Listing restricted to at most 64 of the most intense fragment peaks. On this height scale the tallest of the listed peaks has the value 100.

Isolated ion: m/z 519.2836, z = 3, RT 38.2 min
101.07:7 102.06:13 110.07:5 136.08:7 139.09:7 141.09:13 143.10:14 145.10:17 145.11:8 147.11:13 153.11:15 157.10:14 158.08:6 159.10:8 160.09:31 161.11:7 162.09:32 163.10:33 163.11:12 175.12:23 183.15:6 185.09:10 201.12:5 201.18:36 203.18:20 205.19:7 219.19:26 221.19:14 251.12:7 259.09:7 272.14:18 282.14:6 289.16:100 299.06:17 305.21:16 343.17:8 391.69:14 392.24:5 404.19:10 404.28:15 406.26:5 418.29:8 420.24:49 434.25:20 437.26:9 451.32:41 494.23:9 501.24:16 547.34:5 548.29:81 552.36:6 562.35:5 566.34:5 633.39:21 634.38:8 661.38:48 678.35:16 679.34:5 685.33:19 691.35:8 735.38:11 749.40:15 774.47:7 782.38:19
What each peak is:
y(1): 175.12
y(2): 289.16
y(3): 404.19
y(4): 501.24
y(4)^2: 251.12
y(6): 685.33
y(6)^2: 343.17
y(7): 782.38
y(7)^2: 391.69
b(1): 420.24
b(2): 548.29
b(3): 661.38
b(4): 774.47
y(2)-NH3: 272.14
a(3): 633.39
int PS-CO: 157.10
int PS: 185.09
int PPS: 282.14
int PPSPN[Deamidated]: 494.23
imm Q: 101.07
Top hit: [iTRAQ8plex]-DQLLPPSPN[Deamidated]NR, 0.99
PTMs: an iTRAQ 8-plex tag on the N-terminus and deamidation on N9
Calculated monoisotopic mass: 1554.8309 Da
Error: -1.2 ppm
Explained intensity: 45%
Backbone bonds with an ion: 9 of 10
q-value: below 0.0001
Protein: Collagen alpha-1(VI) chain (COL6A1, P12109)
Location: 712-722
Taxon: Homo sapiens
Neutral mass: 1554.829 Da
Residues the ladder does not order: P6-S7

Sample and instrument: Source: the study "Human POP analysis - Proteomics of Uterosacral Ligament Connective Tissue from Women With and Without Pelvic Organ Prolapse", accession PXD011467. In terms of species, the sample is from Homo sapiens. Sample details: material: uterosacral ligament connective tissue. Proteins were cut into peptides with trypsin. Spectrometer: Q Exactive.